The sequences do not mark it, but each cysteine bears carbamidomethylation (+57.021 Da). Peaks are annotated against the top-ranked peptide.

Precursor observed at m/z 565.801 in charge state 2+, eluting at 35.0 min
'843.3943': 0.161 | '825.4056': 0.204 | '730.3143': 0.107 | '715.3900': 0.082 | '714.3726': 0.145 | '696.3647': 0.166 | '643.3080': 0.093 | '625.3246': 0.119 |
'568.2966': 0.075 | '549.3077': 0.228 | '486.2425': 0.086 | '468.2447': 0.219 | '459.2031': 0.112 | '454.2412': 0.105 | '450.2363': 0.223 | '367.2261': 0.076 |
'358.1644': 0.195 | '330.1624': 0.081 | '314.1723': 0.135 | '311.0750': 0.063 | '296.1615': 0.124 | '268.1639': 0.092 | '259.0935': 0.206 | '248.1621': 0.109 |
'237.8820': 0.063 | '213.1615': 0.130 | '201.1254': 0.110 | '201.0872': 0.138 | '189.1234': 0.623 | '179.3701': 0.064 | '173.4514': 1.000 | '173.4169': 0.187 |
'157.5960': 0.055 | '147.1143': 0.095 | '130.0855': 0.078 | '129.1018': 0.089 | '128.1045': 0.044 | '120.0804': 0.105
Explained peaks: 189.1234: y2 +LG; 201.0872: b2 +EA; 314.1723: b3 +L; 714.3726: b7; 296.1615: b3-H2O; 468.2447: b5-H2O; 696.3647: b7-H2O; 825.4056: b8-H2O; 358.1644: internal VEE
Sequence: EALATVEEVLG
Assignment confidence: 99%
Mods: none
Chemical formula: C49H83N11O19
Theoretical neutral mass: 1129.5867 Da
Matched intensity: 33%
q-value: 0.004
Source protein: Large ribosomal subunit protein uL4 (rplD, Q8RIF6)
Position in protein: 199-209
Organism: Fusobacterium nucleatum
Order not fixed by the main ion series: E1-A2, A4-E7, E8-V9, L10-G11

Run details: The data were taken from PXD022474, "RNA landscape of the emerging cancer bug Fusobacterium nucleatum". Sample: Fusobacterium nucleatum subsp. nucleatum ATCC 23726. Protease used: trypsin. Recorded with HCD fragmentation (instrument: Orbitrap Fusion).